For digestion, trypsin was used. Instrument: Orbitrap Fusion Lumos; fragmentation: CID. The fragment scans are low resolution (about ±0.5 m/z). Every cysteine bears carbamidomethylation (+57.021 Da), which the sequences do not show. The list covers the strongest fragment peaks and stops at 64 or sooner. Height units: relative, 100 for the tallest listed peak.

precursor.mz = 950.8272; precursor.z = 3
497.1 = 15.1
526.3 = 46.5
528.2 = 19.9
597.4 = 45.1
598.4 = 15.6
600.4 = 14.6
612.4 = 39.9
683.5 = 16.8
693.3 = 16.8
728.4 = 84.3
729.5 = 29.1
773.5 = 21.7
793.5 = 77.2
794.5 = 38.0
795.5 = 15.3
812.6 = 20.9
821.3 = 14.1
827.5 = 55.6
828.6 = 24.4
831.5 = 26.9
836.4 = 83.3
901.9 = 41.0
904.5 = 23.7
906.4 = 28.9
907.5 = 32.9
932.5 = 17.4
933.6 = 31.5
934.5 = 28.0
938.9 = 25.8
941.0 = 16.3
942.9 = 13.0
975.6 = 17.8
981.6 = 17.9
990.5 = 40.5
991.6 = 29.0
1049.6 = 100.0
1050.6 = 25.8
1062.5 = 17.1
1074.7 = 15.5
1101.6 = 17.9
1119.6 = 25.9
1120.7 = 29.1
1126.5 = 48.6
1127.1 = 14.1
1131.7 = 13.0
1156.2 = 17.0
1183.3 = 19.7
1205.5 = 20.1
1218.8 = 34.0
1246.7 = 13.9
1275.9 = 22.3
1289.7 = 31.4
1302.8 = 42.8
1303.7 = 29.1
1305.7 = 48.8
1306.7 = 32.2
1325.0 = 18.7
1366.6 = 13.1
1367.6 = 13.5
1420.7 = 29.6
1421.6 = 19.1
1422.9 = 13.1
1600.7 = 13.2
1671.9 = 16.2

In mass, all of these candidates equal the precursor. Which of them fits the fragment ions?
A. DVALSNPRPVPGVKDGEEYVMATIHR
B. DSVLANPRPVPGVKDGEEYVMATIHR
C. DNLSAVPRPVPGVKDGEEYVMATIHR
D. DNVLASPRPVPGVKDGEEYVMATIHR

Candidate B.

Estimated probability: 0.99
Peak labels: 526.3 [y4]; 597.4 [y5]; 598.4 [y5 13C]; 600.4 [b6]; 728.4 [y6]; 729.5 [y6 13C]; 773.5 [b15(2+)]; 827.5 [y7]; 828.6 [y7 13C]; 901.9 [y16(2+)]; 932.5 [b9-18]; 990.5 [y8]; 991.6 [y8 13C]; 1049.6 [b10]; 1050.6 [b10 13C]; 1062.5 [b20(2+)]; 1101.6 [y9-18]; 1119.6 [y9]; 1126.5 [y20(2+)]; 1183.3 [y21(2+)]; 1218.8 [y22(2+)]; 1302.8 [b13]; 1303.7 [b13 13C]; 1305.7 [y11]; 1306.7 [y11 13C]; 1325.0 [y24(2+)]; 1420.7 [y12]; 1421.6 [y12 13C]